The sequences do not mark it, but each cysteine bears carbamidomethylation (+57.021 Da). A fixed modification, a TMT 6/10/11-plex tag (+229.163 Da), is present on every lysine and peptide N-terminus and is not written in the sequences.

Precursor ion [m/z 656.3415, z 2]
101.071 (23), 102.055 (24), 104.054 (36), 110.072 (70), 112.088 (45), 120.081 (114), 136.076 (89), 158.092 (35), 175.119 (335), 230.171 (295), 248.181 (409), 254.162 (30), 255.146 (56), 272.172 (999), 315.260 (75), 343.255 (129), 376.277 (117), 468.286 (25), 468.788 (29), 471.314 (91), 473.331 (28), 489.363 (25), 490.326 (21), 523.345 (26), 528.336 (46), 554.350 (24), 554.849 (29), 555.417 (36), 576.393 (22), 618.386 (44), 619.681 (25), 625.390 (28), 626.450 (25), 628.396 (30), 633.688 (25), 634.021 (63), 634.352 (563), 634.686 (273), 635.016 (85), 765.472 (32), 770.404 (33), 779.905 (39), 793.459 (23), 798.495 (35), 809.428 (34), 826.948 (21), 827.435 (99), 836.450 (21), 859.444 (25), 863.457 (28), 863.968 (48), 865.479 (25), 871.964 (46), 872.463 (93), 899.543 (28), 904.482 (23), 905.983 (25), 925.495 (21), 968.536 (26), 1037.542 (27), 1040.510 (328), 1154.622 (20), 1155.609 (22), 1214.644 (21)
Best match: LQFFCDPR
Estimated probability: 98%
Modifications: only the fixed ones
Chemical formula: C57[13C]4H91N14[15N]O15S
Theoretical neutral mass: 1310.6644 Da
Error: +3.1 ppm
Backbone bonds with an ion: 5 of 7
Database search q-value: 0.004
Source protein: Acylglycerol kinase, mitochondrial (Agk, D3Z9L0)
Location: 472-479
Species: Rattus norvegicus
Order taken from the database: F4-D6
Interpreted peaks: imm Q 101.07; imm R-NH3 112.09; imm F 120.08; y1-NH3+ 158.09; y1+ 175.12; intact tag 230.17; y2-H2O+ 254.16; y2-NH3+ 255.15; y2+ 272.17; a1+ 315.26; b1+ 343.26; b2+ 471.31; b3+ 618.39; b6+ 1040.51

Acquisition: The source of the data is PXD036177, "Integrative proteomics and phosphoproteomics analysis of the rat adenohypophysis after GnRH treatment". The sample was prepared from Rattus norvegicus. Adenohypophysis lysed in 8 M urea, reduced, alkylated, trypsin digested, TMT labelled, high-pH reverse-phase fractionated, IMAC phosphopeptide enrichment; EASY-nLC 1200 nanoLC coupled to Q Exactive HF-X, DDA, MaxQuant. Sample conditions: material: adenohypophysis; multiplexed conditions: negative control and GnRH (gonadorelin) treated. Protein digestion was performed with trypsin. The data were collected using HCD fragmentation.